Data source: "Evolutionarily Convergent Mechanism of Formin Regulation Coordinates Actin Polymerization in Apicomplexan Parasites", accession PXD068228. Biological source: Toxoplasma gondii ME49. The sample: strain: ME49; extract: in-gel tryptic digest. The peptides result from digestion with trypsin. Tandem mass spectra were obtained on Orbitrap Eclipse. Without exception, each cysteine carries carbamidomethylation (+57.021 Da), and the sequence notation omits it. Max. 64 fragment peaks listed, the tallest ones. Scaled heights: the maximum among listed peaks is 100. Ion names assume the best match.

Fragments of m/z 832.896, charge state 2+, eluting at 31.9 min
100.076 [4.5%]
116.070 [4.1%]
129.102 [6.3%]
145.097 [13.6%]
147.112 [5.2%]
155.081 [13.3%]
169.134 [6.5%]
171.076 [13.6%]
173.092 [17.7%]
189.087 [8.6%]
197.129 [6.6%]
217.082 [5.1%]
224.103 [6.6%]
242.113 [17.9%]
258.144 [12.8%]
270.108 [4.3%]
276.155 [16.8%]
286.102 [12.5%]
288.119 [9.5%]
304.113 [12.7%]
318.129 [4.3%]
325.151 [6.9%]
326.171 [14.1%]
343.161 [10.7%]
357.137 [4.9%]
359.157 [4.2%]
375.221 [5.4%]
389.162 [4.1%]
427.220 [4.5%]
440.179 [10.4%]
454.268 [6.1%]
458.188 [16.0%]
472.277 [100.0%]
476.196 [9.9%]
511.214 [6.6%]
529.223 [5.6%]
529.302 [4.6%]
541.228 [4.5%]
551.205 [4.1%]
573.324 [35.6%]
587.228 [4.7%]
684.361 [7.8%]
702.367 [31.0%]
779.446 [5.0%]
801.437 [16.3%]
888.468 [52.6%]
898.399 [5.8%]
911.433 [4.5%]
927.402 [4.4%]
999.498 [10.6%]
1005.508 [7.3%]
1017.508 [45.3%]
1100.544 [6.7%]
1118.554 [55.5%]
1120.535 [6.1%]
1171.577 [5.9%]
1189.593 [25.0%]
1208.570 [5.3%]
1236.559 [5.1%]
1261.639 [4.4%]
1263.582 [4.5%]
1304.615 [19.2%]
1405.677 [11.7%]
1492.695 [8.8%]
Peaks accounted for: [(147.112, "y(1)"), (276.155, "y(2)"), (375.221, "y(3)"), (472.277, "y(4)"), (573.324, "y(5)"), (702.367, "y(6)"), (801.437, "y(7)"), (888.468, "y(8)"), (1017.508, "y(9)"), (1118.554, "y(10)"), (1189.593, "y(11)"), (1304.615, "y(12)"), (1405.677, "y(13)"), (1492.695, "y(14)"), (173.092, "b(2)"), (476.196, "b(5)"), (129.102, "y(1)-18"), (258.144, "y(2)-18"), (454.268, "y(4)-18"), (684.361, "y(6)-18"), (999.498, "y(9)-18"), (1100.544, "y(10)-18"), (1171.577, "y(11)-18"), (155.081, "b(2)-18"), (242.113, "b(3)-18"), (343.161, "b(4)-18"), (458.188, "b(5)-18"), (529.223, "b(6)-18"), (145.097, "a(2)"), (169.134, "internal-PV-28"), (171.076, "internal-TS-18"), (189.087, "internal-TS"), (197.129, "internal-PV"), (217.082, "internal-TD"), (270.108, "internal-TDA-18"), (286.102, "internal-STD-18"), (288.119, "internal-TDA"), (304.113, "internal-STD"), (318.129, "internal-TES"), (326.171, "internal-PVE"), (427.220, "internal-VETP")]
Plausible peptides:
* ATSTDATESVETPVEK (99%)
Calculated monoisotopic mass: 1663.7788 Da
Share of listed intensity explained: 85%
Backbone bonds with an ion: 14 of 15
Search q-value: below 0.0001
From protein: Rhoptry neck protein RON10 (RON10, S8F7R7)
Organism: Toxoplasma gondii
Neutral mass: 1663.777 Da
Order not fixed by the main ion series: A1-T2